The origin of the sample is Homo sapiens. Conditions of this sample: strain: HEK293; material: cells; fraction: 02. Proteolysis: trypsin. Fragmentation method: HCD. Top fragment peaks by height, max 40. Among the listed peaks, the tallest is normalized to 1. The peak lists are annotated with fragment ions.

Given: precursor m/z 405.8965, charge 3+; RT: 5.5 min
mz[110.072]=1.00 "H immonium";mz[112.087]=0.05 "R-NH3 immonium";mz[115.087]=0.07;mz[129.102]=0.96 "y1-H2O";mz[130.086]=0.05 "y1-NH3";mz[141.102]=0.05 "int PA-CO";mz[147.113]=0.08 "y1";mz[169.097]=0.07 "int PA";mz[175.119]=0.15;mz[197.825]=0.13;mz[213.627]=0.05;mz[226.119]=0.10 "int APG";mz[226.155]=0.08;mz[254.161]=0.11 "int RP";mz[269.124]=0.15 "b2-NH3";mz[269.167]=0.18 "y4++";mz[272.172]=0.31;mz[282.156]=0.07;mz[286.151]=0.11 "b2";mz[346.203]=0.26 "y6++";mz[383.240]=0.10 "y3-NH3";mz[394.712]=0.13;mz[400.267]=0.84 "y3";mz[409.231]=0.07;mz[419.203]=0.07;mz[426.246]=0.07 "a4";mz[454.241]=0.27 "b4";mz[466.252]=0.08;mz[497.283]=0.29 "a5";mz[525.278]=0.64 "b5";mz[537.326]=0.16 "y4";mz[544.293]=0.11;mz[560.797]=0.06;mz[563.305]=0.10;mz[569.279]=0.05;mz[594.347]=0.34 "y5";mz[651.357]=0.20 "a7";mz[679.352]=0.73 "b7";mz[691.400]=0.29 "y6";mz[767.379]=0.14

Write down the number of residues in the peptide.
Its length is 11 residues.

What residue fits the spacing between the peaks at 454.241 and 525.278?
Spacing 71.037 -> alanine (A), residue mass 71.037.

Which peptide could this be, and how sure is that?
ERPAAPGHPRK (0.99)

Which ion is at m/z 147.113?
Identity of m/z 147.113: y1 - the last residue (K), charge 1+.